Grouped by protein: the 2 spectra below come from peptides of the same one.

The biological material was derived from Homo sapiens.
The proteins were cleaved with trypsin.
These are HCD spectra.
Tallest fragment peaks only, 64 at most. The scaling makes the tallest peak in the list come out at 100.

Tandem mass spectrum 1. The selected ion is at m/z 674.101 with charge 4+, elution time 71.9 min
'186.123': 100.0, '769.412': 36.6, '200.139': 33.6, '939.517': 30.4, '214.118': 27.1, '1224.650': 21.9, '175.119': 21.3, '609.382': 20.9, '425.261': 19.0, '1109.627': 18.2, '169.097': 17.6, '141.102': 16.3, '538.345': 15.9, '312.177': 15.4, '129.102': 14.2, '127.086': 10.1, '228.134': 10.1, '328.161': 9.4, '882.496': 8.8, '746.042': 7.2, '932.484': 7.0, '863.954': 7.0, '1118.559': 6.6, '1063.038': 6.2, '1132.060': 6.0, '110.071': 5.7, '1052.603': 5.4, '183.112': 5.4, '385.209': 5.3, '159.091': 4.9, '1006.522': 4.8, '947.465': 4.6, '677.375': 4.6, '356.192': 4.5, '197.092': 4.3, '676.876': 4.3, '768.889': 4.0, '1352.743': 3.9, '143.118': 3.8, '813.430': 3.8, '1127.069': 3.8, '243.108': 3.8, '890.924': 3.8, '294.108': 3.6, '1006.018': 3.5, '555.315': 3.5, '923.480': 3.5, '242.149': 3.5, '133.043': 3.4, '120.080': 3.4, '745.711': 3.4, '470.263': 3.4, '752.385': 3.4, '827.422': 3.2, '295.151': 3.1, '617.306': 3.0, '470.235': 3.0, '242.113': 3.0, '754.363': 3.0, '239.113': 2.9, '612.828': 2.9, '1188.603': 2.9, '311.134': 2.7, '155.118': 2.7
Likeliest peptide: NVNIQNFHTSWKDGLGLC[Carbamidomethyl]ALIHR (confidence 99%)
Peaks accounted for: 175.119 = y1+, 312.177 = y2+, 425.261 = y3+, 538.345 = y4+, 609.382 = y5+, 769.412 = y6+, 385.209 = y6++, 882.496 = y7+, 939.517 = y8+, 470.263 = y8++, 1052.603 = y9+, 1109.627 = y10+, 555.315 = y10++, 1224.650 = y11+, 612.828 = y11++, 1352.743 = y12+, 676.876 = y12++, 813.430 = y14++, 863.954 = y15++, 932.484 = y16++, 1006.018 = y17++, 1063.038 = y18++, 1127.069 = y19++, 827.422 = y21+++, 214.118 = b2+, 328.161 = b3+, 295.151 = y2-NH3+, 752.385 = y6-NH3+, 923.480 = y16-H2O++, 1118.559 = y19-NH3++, 197.092 = b2-NH3+, 311.134 = b3-NH3+, 186.123 = a2+, 200.139 = int. NI-CO, 228.134 = int. NI, 239.113 = int. HT, 242.149 = int. IQ, 243.108 = int. QN, 356.192 = int. NIQ, 470.235 = int. NIQN, 110.071 = imm. H, 120.080 = imm. F, 133.043 = imm. C(cam), 159.091 = imm. W, 677.375 = y12++ isotope, 1006.522 = y17++ isotope

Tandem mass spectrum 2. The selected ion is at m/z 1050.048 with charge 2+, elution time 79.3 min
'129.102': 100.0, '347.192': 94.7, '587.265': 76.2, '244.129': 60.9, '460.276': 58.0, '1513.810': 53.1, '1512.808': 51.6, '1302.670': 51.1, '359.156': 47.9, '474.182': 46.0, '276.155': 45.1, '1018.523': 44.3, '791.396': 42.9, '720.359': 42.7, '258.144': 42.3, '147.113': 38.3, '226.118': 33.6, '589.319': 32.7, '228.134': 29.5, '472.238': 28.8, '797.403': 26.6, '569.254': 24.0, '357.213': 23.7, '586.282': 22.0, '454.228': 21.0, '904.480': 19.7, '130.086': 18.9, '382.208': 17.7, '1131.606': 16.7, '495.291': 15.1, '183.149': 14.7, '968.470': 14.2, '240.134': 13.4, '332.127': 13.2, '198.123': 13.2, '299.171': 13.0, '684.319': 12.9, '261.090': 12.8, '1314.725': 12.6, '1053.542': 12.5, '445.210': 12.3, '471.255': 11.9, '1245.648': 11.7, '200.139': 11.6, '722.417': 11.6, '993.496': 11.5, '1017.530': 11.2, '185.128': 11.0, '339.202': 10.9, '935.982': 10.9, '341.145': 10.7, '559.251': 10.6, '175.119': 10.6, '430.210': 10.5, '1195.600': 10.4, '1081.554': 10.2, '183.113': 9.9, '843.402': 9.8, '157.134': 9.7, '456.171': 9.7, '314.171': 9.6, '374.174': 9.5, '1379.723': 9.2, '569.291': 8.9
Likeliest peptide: LN[Deamidated]KDDPIGNINLAMEIAEK (confidence 90%)
Peaks accounted for: 147.113 = y1+, 276.155 = y2+, 347.192 = y3+, 460.276 = y4+, 589.319 = y5+, 720.359 = y6+, 791.396 = y7+, 904.480 = y8+, 1018.523 = y9+, 1131.606 = y10+, 1245.648 = y11+, 1302.670 = y12+, 1512.808 = y14+, 935.982 = y17++, 993.496 = y18++, 357.213 = b3+, 472.238 = b4+, 587.265 = b5+, 684.319 = b6+, 797.403 = b7+, 968.470 = b9+, 1081.554 = b10+, 1195.600 = b11+, 1379.723 = b13+, 129.102 = y1-H2O+, 130.086 = y1-NH3+, 258.144 = y2-H2O+, 339.202 = b3-H2O+, 454.228 = b4-H2O+, 569.254 = b5-H2O+, 157.134 = int. LA-CO, 185.128 = int. LA, 200.139 = int. NI-CO, 228.134 = int. NI, 244.129 = int. N[Deamidated]K, 261.090 = int. ME, 299.171 = int. NLA, 314.171 = int. EIA, 332.127 = int. AME, 359.156 = int. N[Deamidated]KD, 374.174 = int. MEI, 382.208 = int. PIGN, 430.210 = int. NLAM, 445.210 = int. LAME, 474.182 = int. N[Deamidated]KDD, 495.291 = int. PIGNI, 1513.810 = y14+ isotope

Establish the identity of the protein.
Alpha-actinin-2 (ACTN2, P35609).

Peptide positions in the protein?
NVNIQNFHTSWKDGLGLCALIHR (170-192), LNKDDPIGNINLAMEIAEK (203-221).

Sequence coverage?
Out of 894 residues, 42; that is 5%.